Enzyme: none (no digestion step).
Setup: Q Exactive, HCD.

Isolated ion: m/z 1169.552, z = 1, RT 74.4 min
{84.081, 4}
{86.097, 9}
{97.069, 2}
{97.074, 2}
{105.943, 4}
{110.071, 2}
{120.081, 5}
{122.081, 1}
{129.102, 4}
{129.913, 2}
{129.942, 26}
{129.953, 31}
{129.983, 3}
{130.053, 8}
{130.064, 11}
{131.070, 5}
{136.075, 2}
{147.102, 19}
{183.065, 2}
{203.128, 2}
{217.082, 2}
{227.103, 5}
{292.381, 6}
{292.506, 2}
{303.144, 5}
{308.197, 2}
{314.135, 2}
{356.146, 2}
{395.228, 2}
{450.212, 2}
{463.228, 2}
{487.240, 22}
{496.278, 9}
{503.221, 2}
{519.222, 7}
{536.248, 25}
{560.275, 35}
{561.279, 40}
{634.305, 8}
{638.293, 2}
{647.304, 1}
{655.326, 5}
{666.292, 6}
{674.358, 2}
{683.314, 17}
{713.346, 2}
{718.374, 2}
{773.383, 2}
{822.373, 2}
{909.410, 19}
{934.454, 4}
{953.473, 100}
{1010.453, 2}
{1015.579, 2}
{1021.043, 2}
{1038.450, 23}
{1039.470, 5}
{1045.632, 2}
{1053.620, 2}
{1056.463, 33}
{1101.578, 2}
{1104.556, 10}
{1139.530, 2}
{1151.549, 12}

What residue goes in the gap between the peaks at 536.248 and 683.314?
The two peaks differ by 147.066; this matches phenylalanine (F), residue mass 147.068.

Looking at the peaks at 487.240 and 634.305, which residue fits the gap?
The gap is 147.065, which matches phenylalanine (F), residue mass 147.068.

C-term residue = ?
L/I (leucine or isoleucine).

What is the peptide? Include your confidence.
* SEYRFPEEL [almost certain, 99%]

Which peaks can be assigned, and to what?
86.097: immonium L/I, 120.081: immonium F, 136.075: immonium Y, 217.082: b2, 227.103: internal PE, 356.146: internal PEE, 487.240: y4, 519.222: b4-NH3, 536.248: b4, 634.305: y5, 666.292: b5-NH3, 683.314: b5, 773.383: y6-NH3, 909.410: b7, 953.473: y7, 1010.453: a8, 1038.450: b8

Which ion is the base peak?
The peak at m/z 953.473 is y7: the last 7 residues (YRFPEEL), charge 1+.